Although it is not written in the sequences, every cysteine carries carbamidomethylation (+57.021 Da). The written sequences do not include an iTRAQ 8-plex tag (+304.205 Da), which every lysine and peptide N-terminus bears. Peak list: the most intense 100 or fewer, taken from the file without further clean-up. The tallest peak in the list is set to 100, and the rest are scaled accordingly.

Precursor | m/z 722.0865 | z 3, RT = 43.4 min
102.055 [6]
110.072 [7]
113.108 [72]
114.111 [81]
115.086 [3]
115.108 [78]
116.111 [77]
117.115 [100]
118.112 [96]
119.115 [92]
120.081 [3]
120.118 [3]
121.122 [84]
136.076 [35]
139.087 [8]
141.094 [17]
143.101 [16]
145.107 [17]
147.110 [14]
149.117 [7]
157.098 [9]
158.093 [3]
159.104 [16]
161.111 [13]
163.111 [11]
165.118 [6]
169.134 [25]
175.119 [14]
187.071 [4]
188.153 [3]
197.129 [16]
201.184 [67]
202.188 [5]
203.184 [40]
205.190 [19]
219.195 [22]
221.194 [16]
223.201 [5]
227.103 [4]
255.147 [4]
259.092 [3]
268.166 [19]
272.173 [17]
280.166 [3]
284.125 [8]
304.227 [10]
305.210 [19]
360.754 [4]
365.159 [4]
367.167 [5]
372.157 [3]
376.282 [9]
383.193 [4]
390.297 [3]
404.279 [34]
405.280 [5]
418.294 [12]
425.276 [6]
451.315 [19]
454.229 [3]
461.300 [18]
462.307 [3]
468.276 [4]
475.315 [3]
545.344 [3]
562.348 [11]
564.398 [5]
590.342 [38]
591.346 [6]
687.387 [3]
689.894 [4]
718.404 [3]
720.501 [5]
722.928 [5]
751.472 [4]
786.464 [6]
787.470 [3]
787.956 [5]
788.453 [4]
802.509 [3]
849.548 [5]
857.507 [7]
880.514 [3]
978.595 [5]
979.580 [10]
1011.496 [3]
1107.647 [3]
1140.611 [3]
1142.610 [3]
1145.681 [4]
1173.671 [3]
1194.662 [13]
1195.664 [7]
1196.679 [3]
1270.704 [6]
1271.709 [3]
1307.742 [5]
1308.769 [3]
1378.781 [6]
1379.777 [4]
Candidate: VGEPVALSEEERLK, probability 0.99
Mods: only the fixed ones
Calculated mass: 2163.2361 Da
Error: +0.7 ppm
Source protein: Splicing factor 3b, subunit 2 (Predicted), isoform CRA_a (Sf3b2, A6HZ38)
Residues whose order the peaks leave open: S8-E9
Labelled peaks:
ion	m/z
immonium E	102.055
reporter	113.108
reporter	114.111
reporter	115.108
reporter	116.111
reporter	117.115
reporter	118.112
reporter	119.115
reporter	120.118
reporter	121.122
int PVA	268.166
int GEP	284.125
cleaved tag	305.210
y3 2+	360.754
a1	376.282
int GEPV	383.193
b1	404.279
b1 iso1	405.280
y4 2+	425.276
y1	451.315
b2	461.300
b2 iso1	462.307
int PVALS	468.276
a3	562.348
y2	564.398
b3	590.342
b3 iso1	591.346
b4	687.387
y9 2+	689.894
b5	786.464
b5 iso1	787.470
y11 2+	787.956
y11 2+ iso1	788.453
y4	849.548
b6	857.507
y5	978.595
y7	1194.662
y7 iso1	1195.664
y7 iso2	1196.679
y8	1307.742
y9	1378.781
y9 iso1	1379.777

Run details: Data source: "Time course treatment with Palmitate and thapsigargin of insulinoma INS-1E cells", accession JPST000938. Species of origin: Rattus rattus. Sample details: material: INS-1E insulinoma cells; strain: INS-1E. Protease for the digest: trypsin. Instrument used: LTQ Orbitrap Velos. Fragmentation used: HCD.